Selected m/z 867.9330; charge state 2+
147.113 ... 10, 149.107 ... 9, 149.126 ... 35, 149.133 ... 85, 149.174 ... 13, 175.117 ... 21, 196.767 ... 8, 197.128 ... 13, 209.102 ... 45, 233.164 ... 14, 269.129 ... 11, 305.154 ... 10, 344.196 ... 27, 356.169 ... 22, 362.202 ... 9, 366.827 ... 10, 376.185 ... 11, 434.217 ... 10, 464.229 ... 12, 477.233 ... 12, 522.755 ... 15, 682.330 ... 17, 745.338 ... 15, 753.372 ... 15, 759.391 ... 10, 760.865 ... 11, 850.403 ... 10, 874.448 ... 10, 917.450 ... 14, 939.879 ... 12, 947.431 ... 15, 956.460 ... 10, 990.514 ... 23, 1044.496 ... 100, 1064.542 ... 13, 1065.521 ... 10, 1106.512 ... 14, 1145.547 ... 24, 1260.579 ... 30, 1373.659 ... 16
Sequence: ITFLDTPGHAAFSAMR
Confidence: 99%
Close rivals: none found
Mods: none | Elemental formula: C78H119N21O22S | Precursor mass error: -2.6 ppm | Matched intensity: 49% | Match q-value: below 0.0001 | Organism: Homo sapiens | Order not fixed by the main ion series: I1-T2, P7-H9, A11-F12, S13-M15
Fragment ions: 175.117 = y_1+; 464.229 = y_4+; 682.330 = y_6+; 753.372 = y_7+; 1044.496 = y_10+; 522.755 = y_10++; 1145.547 = y_11+; 1260.579 = y_12+; 1373.659 = y_13+; 760.865 = y_14++; 362.202 = b_3+; 197.128 = b_2-H2O+; 344.196 = b_3-H2O+; 209.102 = internal-HA; 376.185 = internal-FLD; 477.233 = internal-TFLD

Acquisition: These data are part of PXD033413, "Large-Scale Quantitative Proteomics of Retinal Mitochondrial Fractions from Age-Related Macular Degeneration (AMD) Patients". The biological source of the sample is Homo sapiens. The sample: material: retinal pigment epithelium, organelle-enriched fraction; clinical group: early AMD (Minnesota Grading System stage 2). The protease here was trypsin. Instrument of acquisition: Orbitrap Fusion Lumos.